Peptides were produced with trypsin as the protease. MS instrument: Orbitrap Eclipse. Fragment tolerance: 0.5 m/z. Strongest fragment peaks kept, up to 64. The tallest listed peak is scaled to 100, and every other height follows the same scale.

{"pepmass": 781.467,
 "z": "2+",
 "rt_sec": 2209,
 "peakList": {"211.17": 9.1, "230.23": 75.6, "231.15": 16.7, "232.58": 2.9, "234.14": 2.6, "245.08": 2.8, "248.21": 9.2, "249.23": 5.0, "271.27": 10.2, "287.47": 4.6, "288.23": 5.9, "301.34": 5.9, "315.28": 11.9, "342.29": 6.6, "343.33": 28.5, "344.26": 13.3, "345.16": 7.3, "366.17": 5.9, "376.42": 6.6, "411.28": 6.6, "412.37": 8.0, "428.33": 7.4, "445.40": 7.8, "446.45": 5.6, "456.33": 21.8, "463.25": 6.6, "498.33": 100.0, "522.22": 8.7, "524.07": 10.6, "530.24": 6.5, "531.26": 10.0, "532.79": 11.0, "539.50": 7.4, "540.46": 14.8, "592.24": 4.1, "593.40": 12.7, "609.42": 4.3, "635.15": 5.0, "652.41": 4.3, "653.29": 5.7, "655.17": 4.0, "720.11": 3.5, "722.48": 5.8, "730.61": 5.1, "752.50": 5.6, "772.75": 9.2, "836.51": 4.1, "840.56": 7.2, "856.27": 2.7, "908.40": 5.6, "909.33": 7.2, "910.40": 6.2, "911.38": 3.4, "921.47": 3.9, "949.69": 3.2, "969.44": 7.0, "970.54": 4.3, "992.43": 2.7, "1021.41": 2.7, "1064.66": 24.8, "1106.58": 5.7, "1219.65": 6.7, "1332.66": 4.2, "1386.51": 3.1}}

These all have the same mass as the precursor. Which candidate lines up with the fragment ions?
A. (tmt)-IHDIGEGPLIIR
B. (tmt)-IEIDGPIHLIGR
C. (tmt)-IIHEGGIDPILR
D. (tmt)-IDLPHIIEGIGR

The answer is C. The counts of b and y ions that match are 3 for A, 5 for B, 14 for C and 6 for D.

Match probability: 99%
Ion assignments:
ion	m/z
y4	498.33
b1	343.33
b8	1064.66
b2	456.33
b3	593.40
a1	315.28
b8^2+	532.79
b8-H2O^2+	524.07
y2-NH3	271.27
precursor-H2O^2+	772.75
a2	428.33
y8	840.56
y11	1219.65
y2	288.23
b4	722.48
y10	1106.58
b6	836.51
b7	949.69